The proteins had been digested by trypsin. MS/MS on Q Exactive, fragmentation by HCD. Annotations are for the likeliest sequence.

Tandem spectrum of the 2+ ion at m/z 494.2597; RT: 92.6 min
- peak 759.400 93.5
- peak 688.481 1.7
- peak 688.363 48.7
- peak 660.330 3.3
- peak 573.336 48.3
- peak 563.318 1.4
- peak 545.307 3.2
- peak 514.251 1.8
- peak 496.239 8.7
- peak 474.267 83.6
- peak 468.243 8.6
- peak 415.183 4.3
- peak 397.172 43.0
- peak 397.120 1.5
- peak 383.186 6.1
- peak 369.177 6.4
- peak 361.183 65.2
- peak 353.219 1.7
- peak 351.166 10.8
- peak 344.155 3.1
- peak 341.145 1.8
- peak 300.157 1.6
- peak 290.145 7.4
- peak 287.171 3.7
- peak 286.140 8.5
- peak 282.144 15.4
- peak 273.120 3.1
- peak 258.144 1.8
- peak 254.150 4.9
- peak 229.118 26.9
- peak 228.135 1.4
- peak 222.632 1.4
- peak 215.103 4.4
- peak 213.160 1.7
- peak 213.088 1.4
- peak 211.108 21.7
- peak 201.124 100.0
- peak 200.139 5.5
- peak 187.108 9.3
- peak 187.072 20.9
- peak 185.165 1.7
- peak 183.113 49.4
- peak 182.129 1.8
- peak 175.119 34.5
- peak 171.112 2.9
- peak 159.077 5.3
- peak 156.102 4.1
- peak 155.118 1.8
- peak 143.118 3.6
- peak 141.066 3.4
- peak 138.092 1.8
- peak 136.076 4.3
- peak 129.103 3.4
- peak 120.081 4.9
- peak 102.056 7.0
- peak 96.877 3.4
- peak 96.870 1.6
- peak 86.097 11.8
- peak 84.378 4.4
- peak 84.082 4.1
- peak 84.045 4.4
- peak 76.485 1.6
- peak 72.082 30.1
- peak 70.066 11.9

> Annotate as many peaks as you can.
y1 (175.119), y2 (290.145), y3 (361.183), y4 (474.267), y5 (573.336), y5++ (287.171), y6 (688.363), y7 (759.400), b2 (229.118), b3 (300.157), b4 (415.183), b5 (514.251), y2-NH3 (273.120), y3-NH3 (344.155), b2-H2O (211.108), b3-H2O (282.144), b4-H2O (397.172), b5-H2O (496.239), a1 (102.056), a2 (201.124), int(VA-CO) (143.118), int(AD-CO) (159.077), int(VA) (171.112), int(VI-CO) (185.165), int(AD) (187.072), int(DV-CO) (187.108), int(VI) (213.160), int(DV) (215.103), int(VAD) (286.140), imm. V (72.082), imm. E-H2O (84.045), imm. L/I (86.097)

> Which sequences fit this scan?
{"EVADVIADR": 0.99}